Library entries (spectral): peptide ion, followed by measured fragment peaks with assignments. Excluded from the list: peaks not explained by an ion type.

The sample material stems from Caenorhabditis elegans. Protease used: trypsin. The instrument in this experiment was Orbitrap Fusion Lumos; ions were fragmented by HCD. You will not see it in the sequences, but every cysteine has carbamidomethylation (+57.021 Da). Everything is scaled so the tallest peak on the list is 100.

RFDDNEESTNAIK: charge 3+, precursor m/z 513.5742
120.081 3 imm(F)
129.103 6 y1-H2O
130.087 6 y1-NH3
147.113 15 y1
186.088 4 int(NA)
216.099 4 int(TN)
260.198 15 y2
276.184 4 a2
287.137 9 int(TNA)
299.174 5 int(NAI)
303.132 7 int(STN)
304.178 14 b2
308.177 4 y6-H2O++
331.237 13 y3
374.169 21 int(STNA)
380.649 4 b6-NH3++
419.206 33 b3
428.256 5 y4-NH3
445.278 19 y4
516.220 4 b4-H2O
517.212 4 b4-NH3
534.234 65 b4
546.328 23 y5
615.350 3 y6-H2O
616.340 3 y6-NH3
630.266 5 b5-H2O
631.253 16 b5-NH3
633.360 100 y6
648.277 92 b5
744.392 13 y7-H2O
749.326 22 a6
759.311 7 b6-H2O
760.297 21 b6-NH3
762.403 40 y7
777.320 58 b6
889.340 7 b7-NH3
891.451 4 y8
906.360 10 b7
ID confidence: 99%

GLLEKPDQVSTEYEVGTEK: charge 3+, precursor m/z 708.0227
129.103 42 y1-H2O
136.076 27 imm(Y)
143.118 48 a2
147.114 27 y1
171.114 39 b2
434.228 53 y4
533.300 85 y5
662.338 72 y6
753.419 33 b7
825.402 100 y7
881.482 94 b8
954.449 83 y8
1055.499 79 y9
1142.542 79 y10
ID confidence: 99%